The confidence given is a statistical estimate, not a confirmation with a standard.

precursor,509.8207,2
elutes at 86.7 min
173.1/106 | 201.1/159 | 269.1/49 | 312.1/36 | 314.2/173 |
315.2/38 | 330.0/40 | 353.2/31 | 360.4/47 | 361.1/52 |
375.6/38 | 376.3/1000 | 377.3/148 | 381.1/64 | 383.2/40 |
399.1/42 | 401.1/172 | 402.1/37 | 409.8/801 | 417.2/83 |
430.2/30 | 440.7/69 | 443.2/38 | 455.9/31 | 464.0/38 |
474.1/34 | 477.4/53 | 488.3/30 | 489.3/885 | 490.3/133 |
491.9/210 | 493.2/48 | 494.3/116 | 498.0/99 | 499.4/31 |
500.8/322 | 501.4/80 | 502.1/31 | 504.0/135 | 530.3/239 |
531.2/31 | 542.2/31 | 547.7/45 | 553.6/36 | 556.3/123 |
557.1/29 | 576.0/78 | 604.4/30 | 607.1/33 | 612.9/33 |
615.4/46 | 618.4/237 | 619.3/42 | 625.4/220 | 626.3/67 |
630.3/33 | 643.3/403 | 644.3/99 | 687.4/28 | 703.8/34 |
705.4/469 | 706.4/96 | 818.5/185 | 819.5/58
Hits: {"SILSELK[TMT6plex]": "50%", "SLLSELK[TMT6plex]": "50%"}
The sequence fits with Ile and with Leu.
Observed mass: 1017.627 Da
Fragment annotation, assuming the first: 173.1 (a2), 201.1 (b2), 314.2 (b3), 353.2 (y4^2), 376.3 (y1), 377.3 (y1 isotope), 383.2 (b4-H2O), 409.8 (y5^2), 489.3 (y2), 490.3 (y2 isotope), 500.8 (parent-H2O^2), 530.3 (b5), 531.2 (b5 isotope), 615.4 (a6), 618.4 (y3), 619.3 (y3 isotope), 625.4 (b6-H2O), 626.3 (b6-H2O isotope), 643.3 (b6), 644.3 (b6 isotope), 687.4 (y4-H2O), 705.4 (y4), 706.4 (y4 isotope), 818.5 (y5), 819.5 (y5 isotope)

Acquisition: Source species: Homo sapiens. Sample details: strain: SH-SY5Y; material: cell lysate; extract: streptavidin enrichment of probe-labelled proteins. The digesting enzyme was trypsin. Peptides were fragmented with CID and the spectra were recorded on Orbitrap Fusion Lumos. Fragments were measured at unit resolution, so match them within 0.5 m/z.